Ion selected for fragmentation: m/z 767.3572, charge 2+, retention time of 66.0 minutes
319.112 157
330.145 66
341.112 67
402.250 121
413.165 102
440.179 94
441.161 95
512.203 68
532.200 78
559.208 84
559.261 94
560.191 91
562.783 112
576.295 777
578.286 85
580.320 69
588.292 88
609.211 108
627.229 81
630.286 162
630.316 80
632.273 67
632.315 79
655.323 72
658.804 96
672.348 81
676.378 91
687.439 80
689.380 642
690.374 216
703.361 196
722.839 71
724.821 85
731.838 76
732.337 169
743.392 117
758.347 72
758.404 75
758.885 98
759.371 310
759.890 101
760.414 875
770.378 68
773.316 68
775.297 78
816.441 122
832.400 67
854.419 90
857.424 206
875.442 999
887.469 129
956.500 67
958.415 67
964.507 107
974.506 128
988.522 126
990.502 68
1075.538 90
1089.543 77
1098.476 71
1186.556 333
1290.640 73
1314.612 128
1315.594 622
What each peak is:
m/z 330.145: b3-18
m/z 402.250: y3
m/z 441.161: int(EN[Ammonia-loss]DV)
m/z 559.261: y4-17
m/z 560.191: b5
m/z 576.295: y4
m/z 672.348: y5-17
m/z 689.380: y5
m/z 722.839: y12-18^2+
m/z 731.838: y12^2+
m/z 743.392: y6-17
m/z 758.347: precursor-18^2+
m/z 760.414: y6
m/z 857.424: y7-18
m/z 875.442: y7
m/z 956.500: y8-18
m/z 958.415: b9
m/z 974.506: y8
m/z 1089.543: y9
m/z 1186.556: y10
m/z 1315.594: y11
Shortlist:
#1 AFEN[Ammonia-loss]DVDALC[Propionamide]NLR: 0.75
Observed mass: 1532.700 Da

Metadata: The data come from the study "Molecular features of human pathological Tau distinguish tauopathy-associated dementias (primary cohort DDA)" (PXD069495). Source species: Homo sapiens. Recorded for this sample: material: cerebral cortex; clinical group: Alzheimer disease; extract: sarkosyl-insoluble fraction. Digest: trypsin. Instrument used: timsTOF Pro.